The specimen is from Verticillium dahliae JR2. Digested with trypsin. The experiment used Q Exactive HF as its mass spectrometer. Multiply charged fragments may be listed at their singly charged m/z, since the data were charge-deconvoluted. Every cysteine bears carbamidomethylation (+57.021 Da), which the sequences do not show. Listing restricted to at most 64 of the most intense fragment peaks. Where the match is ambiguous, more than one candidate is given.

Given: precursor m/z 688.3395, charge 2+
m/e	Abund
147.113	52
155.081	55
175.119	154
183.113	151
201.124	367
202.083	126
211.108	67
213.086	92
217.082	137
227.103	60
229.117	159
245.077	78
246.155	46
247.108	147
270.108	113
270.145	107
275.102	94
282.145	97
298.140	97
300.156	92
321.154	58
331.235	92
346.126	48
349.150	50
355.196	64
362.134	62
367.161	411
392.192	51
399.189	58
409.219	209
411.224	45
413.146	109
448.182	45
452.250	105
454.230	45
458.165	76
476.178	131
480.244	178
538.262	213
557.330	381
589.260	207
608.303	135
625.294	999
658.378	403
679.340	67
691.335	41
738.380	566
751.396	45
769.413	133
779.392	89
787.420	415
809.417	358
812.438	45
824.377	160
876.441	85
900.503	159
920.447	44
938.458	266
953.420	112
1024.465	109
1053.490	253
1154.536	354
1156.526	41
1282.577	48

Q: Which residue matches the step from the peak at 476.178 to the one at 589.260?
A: Between the peaks lies a gap of 113.082, matching leucine or isoleucine (L/I), for which the residue mass is 113.084.

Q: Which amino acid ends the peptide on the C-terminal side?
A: K, lysine.

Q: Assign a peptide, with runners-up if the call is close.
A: (-17.03)-QYSNLETPEALK
Confidence: confident

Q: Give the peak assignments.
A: {"147.113": "y1+", "247.108": "a2+", "275.102": "b2+", "298.140": "int PEA", "331.235": "y3+", "362.134": "b3+", "399.189": "int TPEA", "411.224": "int PEAL", "448.182": "a4+", "458.165": "b4-H2O+", "476.178": "b4+", "557.330": "y5+", "589.260": "b5+", "658.378": "y6+", "679.340": "parent-H2O++", "769.413": "y7-H2O+", "787.420": "y7+", "900.503": "y8+"}

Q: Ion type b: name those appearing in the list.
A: b2, b3, b4 and b5.

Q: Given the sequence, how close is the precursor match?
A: Expected m/z 688.3406; deviation -1.6 ppm.

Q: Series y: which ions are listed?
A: y1, y3, y5, y6, y7 and y8.